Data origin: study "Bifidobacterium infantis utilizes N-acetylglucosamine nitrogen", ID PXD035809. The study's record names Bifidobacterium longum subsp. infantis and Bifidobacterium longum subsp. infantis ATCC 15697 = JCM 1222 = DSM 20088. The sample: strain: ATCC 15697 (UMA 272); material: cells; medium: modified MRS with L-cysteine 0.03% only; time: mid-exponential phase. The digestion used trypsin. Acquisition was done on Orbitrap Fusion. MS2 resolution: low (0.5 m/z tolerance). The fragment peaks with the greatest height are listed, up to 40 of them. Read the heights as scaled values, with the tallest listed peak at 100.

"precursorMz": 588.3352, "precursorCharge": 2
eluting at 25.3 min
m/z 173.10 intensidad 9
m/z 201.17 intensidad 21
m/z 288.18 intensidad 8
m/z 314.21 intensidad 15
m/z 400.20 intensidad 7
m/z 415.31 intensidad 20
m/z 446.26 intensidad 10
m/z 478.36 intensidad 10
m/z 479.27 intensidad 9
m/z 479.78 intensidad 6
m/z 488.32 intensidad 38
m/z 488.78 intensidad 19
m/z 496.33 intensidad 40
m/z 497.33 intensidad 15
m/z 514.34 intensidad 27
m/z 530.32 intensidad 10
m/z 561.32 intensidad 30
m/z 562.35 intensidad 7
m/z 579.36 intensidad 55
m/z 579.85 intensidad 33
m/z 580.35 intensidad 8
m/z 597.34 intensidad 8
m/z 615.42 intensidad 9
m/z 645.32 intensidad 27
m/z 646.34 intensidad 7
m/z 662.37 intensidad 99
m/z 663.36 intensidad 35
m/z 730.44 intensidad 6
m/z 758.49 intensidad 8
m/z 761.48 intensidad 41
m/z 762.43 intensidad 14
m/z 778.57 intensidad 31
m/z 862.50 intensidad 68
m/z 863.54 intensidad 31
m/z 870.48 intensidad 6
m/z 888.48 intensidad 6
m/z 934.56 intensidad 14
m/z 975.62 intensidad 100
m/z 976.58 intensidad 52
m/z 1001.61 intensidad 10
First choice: TVLTVTDSAIR - secure
Mods: none; Intensity explained: 84%; Measured neutral mass: 1174.656 Da; Order not shown by the fragments: T1-V2, S8-A9
Labelled peaks: 173.10 is a2, 201.17 is b2, 288.18 is y2, 314.21 is b3, 415.31 is b4, 446.26 is y4, 488.32 is y9 2+, 496.33 is b5-H2O, 497.33 is b5-H2O 13C, 514.34 is b5, 561.32 is y5, 562.35 is y5 13C, 579.36 is parent-H2O 2+, 597.34 is b6-H2O, 615.42 is b6, 645.32 is y6-NH3, 646.34 is y6-NH3 13C, 662.37 is y6, 663.36 is y6 13C, 730.44 is b7, 761.48 is y7, 762.43 is y7 13C, 862.50 is y8, 863.54 is y8 13C, 870.48 is b9-H2O, 888.48 is b9, 975.62 is y9, 976.58 is y9 13C, 1001.61 is b10